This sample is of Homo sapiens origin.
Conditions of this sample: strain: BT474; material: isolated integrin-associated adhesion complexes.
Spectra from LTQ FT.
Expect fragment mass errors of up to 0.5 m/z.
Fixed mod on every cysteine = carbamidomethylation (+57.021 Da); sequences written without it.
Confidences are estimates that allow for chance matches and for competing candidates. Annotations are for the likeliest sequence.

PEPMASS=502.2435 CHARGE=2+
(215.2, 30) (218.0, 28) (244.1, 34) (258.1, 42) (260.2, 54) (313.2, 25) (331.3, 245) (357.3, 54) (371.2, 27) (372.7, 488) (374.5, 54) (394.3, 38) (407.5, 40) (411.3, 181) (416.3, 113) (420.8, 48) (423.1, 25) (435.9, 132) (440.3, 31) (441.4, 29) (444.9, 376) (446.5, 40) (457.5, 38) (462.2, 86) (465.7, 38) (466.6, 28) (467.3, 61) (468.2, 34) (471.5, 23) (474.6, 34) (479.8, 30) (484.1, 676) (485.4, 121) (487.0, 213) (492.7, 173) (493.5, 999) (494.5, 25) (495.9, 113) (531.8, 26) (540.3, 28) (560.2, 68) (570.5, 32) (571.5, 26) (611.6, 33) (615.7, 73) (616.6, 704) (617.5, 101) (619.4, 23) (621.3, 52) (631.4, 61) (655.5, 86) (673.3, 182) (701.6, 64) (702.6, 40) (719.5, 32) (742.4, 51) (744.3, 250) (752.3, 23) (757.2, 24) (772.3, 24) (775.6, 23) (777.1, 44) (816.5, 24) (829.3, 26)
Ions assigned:
mz,ion
260.2,y2
313.2,y3-H2O
331.3,y3
372.7,b5(2+)
493.5,precursor-H2O(2+)
560.2,b3
673.3,b4
744.3,b5
Candidate: Y(+79.97)RCLALK - 0.80
Neutral mass: 1002.472 Da